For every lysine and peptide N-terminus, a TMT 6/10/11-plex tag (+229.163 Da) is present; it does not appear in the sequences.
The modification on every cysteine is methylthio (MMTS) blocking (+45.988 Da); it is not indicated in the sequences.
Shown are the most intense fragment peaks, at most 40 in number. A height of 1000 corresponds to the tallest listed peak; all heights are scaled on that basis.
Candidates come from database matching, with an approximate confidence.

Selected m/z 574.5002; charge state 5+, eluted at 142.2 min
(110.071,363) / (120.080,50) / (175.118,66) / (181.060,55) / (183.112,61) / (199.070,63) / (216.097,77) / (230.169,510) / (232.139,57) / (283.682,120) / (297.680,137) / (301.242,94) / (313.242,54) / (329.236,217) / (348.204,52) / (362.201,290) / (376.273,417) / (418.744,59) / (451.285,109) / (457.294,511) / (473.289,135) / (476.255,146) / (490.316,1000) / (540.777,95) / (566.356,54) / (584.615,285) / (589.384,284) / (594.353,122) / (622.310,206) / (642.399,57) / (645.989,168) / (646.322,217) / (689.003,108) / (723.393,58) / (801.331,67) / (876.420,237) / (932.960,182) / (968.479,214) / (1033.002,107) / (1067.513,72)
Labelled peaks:
ion	m/z
y1	376.27
y2	490.32
y3	589.38
b1	329.24
b2	457.29
b3	594.35
b3++	297.68
b4	723.39
b4++	362.20
b5++	418.74
b6++	476.26
b7++	540.78
b13++	876.42
b13+++	584.62
b14++	932.96
b14+++	622.31
b15++	968.48
b15+++	645.99
b16++	1033.00
b16+++	689.00
y2-NH3	473.29
b17-H2O++	1067.51
a1	301.24
a3	566.36
internal SQ	216.10
imm H	110.07
tag ion	230.17
b15+++ iso1	646.32
Putative IDs:
* VQHELDEAEERADIAESQVNK | secure, 99%
Mods: only the fixed ones | Elemental formula: C115[13C]8H200N32[15N]2O44 | Mass error: -0.7 ppm | Explained intensity: 89% | Backbone bonds with an ion: 14 of 20 | Measured neutral mass: 2867.465 Da | Order taken from the database: A8-D13, S17-Q18

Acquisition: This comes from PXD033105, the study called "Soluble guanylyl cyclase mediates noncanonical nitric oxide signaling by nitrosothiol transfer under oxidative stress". Species listed for the study: Mus musculus and Rattus norvegicus. Proteins digested with trypsin, TMT 10-plex labelled, pooled, high-pH RP fractionated; biotinylated (formerly S-nitrosated) peptides enriched by avidin affinity; nano-LC C18 on Orbitrap, data-dependent CID MS/MS. The enzyme used for digestion was trypsin. The instrument in this experiment was Q Exactive HF.